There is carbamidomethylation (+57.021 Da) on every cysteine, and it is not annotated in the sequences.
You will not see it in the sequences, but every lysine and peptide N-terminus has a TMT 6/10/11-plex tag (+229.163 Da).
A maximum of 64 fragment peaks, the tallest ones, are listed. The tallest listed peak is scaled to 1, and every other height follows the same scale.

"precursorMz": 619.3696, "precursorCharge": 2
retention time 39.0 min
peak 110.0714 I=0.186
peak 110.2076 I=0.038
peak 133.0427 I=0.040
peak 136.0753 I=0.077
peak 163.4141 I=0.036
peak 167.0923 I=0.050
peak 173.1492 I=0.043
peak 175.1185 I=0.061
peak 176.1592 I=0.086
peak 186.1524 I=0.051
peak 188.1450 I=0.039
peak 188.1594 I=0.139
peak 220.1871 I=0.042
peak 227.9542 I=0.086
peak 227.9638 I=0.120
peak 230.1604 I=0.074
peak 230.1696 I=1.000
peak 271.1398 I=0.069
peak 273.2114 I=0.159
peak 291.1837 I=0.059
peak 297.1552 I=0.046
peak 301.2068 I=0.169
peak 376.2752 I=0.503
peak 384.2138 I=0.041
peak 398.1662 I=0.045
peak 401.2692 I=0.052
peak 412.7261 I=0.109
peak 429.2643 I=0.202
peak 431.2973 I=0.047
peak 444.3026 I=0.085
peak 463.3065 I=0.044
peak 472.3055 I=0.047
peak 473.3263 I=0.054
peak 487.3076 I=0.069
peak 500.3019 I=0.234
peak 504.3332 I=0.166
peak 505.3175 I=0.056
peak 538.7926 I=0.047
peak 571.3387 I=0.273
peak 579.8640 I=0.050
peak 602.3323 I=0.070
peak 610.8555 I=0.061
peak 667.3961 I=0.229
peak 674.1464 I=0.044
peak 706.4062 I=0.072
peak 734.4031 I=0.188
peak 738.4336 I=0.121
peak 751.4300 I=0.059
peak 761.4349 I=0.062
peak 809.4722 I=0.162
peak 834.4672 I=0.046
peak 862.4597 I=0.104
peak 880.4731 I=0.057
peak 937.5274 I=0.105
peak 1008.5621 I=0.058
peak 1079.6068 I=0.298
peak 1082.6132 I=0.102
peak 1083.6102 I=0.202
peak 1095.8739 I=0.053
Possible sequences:
1. AQAAYQK, confident
Mods: only the fixed ones
Elemental formula: C50[13C]8H94N12[15N]2O15
Calculated monoisotopic mass: 1236.7232 Da
Share of listed intensity explained: 60%
Backbone bonds with an ion: 6 of 6
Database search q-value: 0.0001
Taxon: Drosophila melanogaster
Order not fixed by the main ion series: none
Matched peaks: whole tag = 230.1696, y1 = 376.2752, b4 = 571.3387, b3 = 500.3019, y3 = 667.3961, b2 = 429.2643, b5 = 734.4031, b1 = 301.2068, y2 = 504.3332, y5 = 809.4722, a1 = 273.2114, y4 = 738.4336, y6 = 937.5274, b6 = 862.4597, immonium Y = 136.0753, a5 = 706.4062, y2-NH3 = 487.3076, internal QAA = 271.1398, precursor-NH3^2+ = 610.8555, a2 = 401.2692, a3 = 472.3055, a6 = 834.4672

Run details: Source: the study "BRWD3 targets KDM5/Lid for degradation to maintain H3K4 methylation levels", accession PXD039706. The analysed material came from Drosophila melanogaster. Sample conditions: material: embryos; time: 18-24 h after egg laying; extract: anti-HA immunoprecipitation; mixed conditions: BRWD3-HA IP and Oregon-R control IP, 3 replicates each. Protein digestion was performed with trypsin. Mass spectrometer: Orbitrap Fusion. Fragmentation method: HCD.